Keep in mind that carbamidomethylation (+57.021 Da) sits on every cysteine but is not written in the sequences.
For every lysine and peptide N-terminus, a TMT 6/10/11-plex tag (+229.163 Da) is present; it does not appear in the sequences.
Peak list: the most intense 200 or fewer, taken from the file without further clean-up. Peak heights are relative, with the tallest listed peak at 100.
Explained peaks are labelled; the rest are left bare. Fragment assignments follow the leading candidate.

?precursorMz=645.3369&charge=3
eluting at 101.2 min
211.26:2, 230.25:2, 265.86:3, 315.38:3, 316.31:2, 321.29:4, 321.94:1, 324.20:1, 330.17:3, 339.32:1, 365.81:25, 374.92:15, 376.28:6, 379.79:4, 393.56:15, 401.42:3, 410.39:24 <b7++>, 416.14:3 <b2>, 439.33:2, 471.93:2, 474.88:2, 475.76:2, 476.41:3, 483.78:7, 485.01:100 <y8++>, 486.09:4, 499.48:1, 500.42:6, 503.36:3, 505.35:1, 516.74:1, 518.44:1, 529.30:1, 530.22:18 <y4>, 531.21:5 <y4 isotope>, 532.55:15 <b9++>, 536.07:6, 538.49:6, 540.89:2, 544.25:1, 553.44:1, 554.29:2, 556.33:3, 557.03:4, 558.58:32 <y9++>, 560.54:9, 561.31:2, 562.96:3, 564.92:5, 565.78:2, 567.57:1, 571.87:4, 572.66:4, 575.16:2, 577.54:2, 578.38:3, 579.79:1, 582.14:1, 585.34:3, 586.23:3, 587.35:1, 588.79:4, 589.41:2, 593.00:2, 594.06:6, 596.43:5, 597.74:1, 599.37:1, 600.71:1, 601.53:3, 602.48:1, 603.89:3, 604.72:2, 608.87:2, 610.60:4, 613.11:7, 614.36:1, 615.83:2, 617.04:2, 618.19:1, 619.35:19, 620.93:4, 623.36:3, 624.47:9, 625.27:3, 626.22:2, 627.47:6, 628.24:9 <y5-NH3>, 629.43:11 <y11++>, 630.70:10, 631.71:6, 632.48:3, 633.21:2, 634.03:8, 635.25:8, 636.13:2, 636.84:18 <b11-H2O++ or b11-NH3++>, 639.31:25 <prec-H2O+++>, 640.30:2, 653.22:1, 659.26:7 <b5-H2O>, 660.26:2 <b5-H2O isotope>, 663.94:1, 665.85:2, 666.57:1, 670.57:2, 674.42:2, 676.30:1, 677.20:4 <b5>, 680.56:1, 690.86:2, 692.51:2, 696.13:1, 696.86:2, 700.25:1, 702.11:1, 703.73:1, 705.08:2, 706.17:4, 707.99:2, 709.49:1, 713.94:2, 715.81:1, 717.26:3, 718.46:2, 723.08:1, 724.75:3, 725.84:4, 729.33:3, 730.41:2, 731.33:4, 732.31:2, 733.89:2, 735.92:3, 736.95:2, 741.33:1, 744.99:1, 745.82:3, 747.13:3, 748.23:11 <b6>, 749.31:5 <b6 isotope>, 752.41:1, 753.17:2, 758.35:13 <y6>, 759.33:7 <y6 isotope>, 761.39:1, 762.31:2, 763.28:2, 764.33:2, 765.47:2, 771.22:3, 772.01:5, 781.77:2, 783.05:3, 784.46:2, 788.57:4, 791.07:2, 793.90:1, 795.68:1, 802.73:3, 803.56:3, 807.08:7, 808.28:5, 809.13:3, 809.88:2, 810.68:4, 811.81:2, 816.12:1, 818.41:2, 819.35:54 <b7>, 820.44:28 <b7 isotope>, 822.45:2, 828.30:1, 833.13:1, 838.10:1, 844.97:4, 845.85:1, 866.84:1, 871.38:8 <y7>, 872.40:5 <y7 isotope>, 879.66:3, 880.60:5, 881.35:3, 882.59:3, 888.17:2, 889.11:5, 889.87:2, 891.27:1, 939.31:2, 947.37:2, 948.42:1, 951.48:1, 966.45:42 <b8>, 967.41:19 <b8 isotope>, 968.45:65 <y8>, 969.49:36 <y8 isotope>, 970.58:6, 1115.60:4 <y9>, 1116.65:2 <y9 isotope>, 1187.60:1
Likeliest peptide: DASSSAAFPILDHFAR 0.99
Modifications: only the fixed ones; Elemental formula: C84[13C]4H133N22[15N]O26; Calculated monoisotopic mass: 1932.9897 Da; Mass error: -0.4 ppm; Cleavages seen: 8 of 15; Observed mass: 1932.989 Da; Order not fixed by the main ion series: D1-A2, L11-D12, H13-R16

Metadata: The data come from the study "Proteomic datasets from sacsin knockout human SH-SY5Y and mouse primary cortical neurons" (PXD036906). Organism: Mus musculus. The protease here was trypsin. Fragmentation used: CID. MS2 resolution: low (0.5 m/z tolerance).